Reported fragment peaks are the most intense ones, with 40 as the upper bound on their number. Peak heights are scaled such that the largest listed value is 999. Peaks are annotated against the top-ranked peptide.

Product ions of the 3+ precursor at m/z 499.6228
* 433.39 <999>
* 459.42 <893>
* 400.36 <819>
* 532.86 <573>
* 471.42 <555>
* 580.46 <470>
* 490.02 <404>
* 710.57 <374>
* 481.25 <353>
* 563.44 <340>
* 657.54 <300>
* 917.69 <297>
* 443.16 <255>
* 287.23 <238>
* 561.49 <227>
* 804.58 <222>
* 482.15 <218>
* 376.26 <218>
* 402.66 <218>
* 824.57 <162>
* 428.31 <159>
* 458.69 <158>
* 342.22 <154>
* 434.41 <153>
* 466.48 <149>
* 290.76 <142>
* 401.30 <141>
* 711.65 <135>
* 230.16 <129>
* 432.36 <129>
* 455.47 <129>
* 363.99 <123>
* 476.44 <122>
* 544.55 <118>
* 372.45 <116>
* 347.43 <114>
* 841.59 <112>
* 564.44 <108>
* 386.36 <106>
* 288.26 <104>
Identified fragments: 376.26 y1; 433.39 y2; 580.46 y3; 290.76 y3 2+; 347.43 y4 2+; 804.58 b5; 917.69 b6; 459.42 b6 2+; 532.86 b7 2+; 561.49 b8 2+ or y8-H2O 2+; 434.41 y2 isotope
Best candidate: [TMT6plex]-QVM[Oxidation]AELFGK[TMT6plex] (prob. 99%)
Elemental formula: C62[13C]8H115N13[15N]2O18S
Theoretical neutral mass: 1495.8474 Da
Error: -0.6 ppm
Explained intensity: 40%
Cleavages seen: 4 of 8
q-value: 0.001
Species: Synechococcus elongatus

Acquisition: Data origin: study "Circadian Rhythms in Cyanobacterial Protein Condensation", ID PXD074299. The sample was sourced from Synechococcus elongatus PCC 7942 = FACHB-805. Sample conditions: strain: PCC 7942; time: dusk; extract: insoluble pellet fraction. The sample was digested using trypsin. The mass spectrometer used was Orbitrap Fusion Lumos, with CID as the fragmentation method. MS2 resolution: low (0.5 m/z tolerance).